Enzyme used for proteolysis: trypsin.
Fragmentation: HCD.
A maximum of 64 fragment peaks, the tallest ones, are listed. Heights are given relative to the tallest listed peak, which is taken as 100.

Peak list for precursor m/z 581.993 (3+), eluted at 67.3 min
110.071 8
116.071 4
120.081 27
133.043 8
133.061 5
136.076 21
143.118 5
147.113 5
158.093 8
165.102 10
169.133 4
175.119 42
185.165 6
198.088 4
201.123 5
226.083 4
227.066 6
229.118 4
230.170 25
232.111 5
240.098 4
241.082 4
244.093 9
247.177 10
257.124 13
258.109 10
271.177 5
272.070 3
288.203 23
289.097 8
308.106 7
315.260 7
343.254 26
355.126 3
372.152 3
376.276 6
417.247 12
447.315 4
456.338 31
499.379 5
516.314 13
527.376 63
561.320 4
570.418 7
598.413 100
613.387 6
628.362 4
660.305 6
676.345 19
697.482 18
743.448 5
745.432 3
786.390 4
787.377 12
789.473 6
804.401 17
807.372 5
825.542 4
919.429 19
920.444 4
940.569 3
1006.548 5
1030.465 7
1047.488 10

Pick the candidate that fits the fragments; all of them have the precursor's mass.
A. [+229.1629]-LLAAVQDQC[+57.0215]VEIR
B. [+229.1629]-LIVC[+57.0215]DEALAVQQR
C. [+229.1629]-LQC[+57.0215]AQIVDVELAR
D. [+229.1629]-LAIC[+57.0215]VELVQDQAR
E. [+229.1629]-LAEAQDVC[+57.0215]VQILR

Option: A; peptide: [+229.1629]-LLAAVQDQC[+57.0215]VEIR. A count of matched b and y ions gives 15 for A, 3 for B, 2 for C, 3 for D and 3 for E.

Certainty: very strong
Peaks accounted for: 598.413 b4 | 527.376 b3 | 175.119 y1 | 456.338 b2 | 343.254 b1 | 230.170 whole tag | 288.203 y2 | 919.429 y7 | 676.345 y5 | 697.482 b5 | 804.401 y6 | 516.314 y4 | 417.247 y3 | 787.377 y6-NH3 | 1047.488 y8 | 244.093 internal-QD | 158.093 y1-NH3 | 133.043 imm(C(cam)) | 289.097 internal-QC[+57.0215] | 570.418 a4 | 315.260 a1 | 1030.465 y8-NH3 | 499.379 a3 | 271.177 y2-NH3 | 201.123 internal-VE-CO | 786.390 y6-H2O | 825.542 b6 | 229.118 internal-VE | 372.152 internal-QDQ | 940.569 b7